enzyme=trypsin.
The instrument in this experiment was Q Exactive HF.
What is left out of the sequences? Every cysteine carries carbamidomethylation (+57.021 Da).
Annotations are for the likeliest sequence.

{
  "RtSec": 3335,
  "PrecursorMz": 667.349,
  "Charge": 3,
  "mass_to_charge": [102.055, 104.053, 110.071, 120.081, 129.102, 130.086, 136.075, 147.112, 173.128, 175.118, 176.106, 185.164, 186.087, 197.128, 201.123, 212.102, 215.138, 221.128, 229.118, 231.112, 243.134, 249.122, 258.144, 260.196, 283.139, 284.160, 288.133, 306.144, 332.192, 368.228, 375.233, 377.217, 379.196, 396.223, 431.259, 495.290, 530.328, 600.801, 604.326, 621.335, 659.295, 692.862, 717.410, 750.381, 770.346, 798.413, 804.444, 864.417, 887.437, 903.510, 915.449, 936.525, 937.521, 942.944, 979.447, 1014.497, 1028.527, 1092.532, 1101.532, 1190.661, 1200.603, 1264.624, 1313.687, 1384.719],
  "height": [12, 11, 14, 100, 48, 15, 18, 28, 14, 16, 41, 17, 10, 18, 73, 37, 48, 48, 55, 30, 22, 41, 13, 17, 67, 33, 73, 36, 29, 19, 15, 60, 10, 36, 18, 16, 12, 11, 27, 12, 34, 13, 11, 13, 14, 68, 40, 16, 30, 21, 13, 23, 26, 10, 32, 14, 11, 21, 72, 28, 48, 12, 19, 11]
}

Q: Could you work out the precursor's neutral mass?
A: Using (m/z − 1.00728) × 3, the mass is 1999.025 Da.

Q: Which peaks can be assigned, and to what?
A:
* 147.11 = y_1 +K
* 332.19 = y_3 +GQ
* 431.26 = y_4 +V
* 530.33 = y_5 +V
* 1014.50 = y_9
* 1101.53 = y_10 +S
* 1200.60 = y_11 +V
* 600.80 = y_11++
* 1313.69 = y_12 +L
* 1384.72 = y_13 +A
* 692.86 = y_13++
* 798.41 = y_15++ +PN
* 249.12 = b_2 +FT
* 306.14 = b_3 +G
* 129.10 = y_1-H2O
* 130.09 = y_1-NH3
* 258.14 = y_2-NH3
* 231.11 = b_2-H2O
* 288.13 = b_3-H2O
* 221.13 = a_2
* 283.14 = internal-PNA
* 396.22 = internal-PNAL
* 495.29 = internal-PNALV
* 102.06 = imm E
* 104.05 = imm M
* 110.07 = imm H
* 120.08 = imm F

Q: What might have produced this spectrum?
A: FTGVPNALVSSEHMVVGQK
How sure: 99%
Another precursor seems to contribute: ELLDNEM(+15.99)VSLR/2 at m/z 667.84, with y_1 175.12, b_2 243.13, y_3 375.23, y_5 621.34, y_6 750.38, y_7 864.42, y_8 979.45, y_9 1092.53